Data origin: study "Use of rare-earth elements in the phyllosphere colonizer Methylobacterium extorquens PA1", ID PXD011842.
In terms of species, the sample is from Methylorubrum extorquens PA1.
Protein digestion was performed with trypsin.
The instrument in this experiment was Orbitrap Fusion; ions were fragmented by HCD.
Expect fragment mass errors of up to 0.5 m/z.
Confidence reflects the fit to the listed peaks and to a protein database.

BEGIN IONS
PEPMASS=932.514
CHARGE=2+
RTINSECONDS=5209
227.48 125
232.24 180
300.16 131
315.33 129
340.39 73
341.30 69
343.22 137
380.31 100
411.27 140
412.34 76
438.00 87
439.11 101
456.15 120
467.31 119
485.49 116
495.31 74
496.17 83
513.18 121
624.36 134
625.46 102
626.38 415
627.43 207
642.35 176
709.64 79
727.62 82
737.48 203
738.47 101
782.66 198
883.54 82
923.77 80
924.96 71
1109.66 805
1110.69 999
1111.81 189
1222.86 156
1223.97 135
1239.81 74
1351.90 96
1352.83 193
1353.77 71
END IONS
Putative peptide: GEGVGIELPETGVPLAIGR - 90%
Modifications: none; Calculated mass: 1863.0102 Da; Neutral mass: 1863.013 Da
Assignments: 232.24 (y2+); 626.38 (y6+); 782.66 (y8+); 883.54 (y9+); 1109.66 (y11+); 1222.86 (y12+); 1351.90 (y13+); 343.22 (b4+); 513.18 (b6+); 642.35 (b7+); 495.31 (b6-H2O+); 624.36 (b7-H2O+); 737.48 (b8-H2O+); 315.33 (a4+); 485.49 (a6+); 727.62 (a8+); 923.77 (p-H2O++); 627.43 (y6+ 13C); 738.47 (b8-H2O+ 13C); 1223.97 (y12+ 13C)